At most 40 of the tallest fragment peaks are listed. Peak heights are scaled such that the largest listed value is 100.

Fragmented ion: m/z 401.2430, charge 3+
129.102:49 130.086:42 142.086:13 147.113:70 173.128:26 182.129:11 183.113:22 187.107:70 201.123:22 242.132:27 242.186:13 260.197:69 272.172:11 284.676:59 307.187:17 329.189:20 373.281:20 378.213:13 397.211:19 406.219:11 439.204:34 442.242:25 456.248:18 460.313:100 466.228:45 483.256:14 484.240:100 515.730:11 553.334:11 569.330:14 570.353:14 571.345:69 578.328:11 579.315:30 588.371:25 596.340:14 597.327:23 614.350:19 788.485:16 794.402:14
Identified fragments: 129.102 y1-H2O, 130.086 y1-NH3, 147.113 y1, 173.128 internal-SL-CO, 183.113 internal-SL-H2O, 201.123 internal-SL, 242.132 b4-H2O++, 242.186 y2-H2O, 260.197 y2, 373.281 y3, 397.211 b3-NH3, 406.219 b7-H2O++, 460.313 y4, 483.256 b4-H2O, 484.240 b4-NH3, 571.345 y5-NH3, 588.371 y5, 596.340 b5-H2O, 597.327 b5-NH3, 614.350 b5, 788.485 y7
Top hit: QVK(cm)SLQSLLK
Certainty: 70%

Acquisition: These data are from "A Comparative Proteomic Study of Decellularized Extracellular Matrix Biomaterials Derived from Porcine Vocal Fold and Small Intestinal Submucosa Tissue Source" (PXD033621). Biological source: Sus scrofa. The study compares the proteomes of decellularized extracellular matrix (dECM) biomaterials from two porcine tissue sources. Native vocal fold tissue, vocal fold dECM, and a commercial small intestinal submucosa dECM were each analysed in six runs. Sample conditions: material: vocal fold; treatment: native (not decellularized). Proteins were cut into peptides with trypsin. Which instrument? Orbitrap Fusion.